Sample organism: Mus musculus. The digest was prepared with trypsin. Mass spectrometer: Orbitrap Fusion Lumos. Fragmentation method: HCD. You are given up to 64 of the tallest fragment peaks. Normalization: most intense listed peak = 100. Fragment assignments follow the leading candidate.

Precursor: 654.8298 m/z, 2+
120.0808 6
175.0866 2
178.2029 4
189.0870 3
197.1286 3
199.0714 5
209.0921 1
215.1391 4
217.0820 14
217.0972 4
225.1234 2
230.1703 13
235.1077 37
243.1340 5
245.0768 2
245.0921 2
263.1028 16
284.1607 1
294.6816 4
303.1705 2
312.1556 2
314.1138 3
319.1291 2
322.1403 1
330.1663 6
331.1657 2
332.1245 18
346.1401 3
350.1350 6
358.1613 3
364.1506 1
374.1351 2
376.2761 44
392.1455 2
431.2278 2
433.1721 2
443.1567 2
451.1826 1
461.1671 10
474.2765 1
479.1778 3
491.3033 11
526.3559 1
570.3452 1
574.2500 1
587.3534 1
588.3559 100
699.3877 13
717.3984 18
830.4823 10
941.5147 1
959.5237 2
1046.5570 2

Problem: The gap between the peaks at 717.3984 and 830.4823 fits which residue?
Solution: Gap of 113.0839 observed, consistent with residue mass 113.0841 for leucine or isoleucine (L/I).

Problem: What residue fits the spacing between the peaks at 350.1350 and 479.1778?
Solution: Taking the difference yields 129.0428, in agreement with glutamate (E), residue mass 129.0426.

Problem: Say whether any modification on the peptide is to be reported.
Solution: Yes. The peptide carries the following: a TMT 6/10/11-plex tag on K9.

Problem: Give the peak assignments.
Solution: y(1) +K[+229.1629] 376.2761; y(2) +D 491.3033; y(3) +P 588.3559; y(4) +E 717.3984; y(5) +L 830.4823; y(6) +E 959.5237; y(7) +S 1046.5570; b(2) +DF 263.1028; b(3) +S 350.1350; b(4) +E 479.1778; y(2)-17 474.2765; y(3)-18 570.3452; y(4)-18 699.3877; y(6)-18 941.5147; b(2)-18 245.0921; b(3)-18 332.1245; b(4)-18 461.1671; b(5)-18 574.2500; a(2) 235.1077; a(3) 322.1403; a(4) 451.1826; SE-28 internal 189.0870; SE-18 internal 199.0714; EL-28 internal 215.1391; SE internal 217.0820; EL-18 internal 225.1234; EL internal 243.1340; SEL-18 internal 312.1556; SEL internal 330.1663; FSE-18 internal 346.1401; FSE internal 364.1506; F immonium 120.0808; whole tag 230.1703

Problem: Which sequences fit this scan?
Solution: DFSELEPDK[+229.1629] 99%

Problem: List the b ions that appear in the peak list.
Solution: b2, b3 and b4.

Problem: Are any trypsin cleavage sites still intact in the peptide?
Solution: None present.

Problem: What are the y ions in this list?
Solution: y1, y2, y3, y4, y5, y6 and y7.

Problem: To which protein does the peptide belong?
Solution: Glycogen phosphorylase, liver form (Pygl, Q9ET01), residues 471 to 479.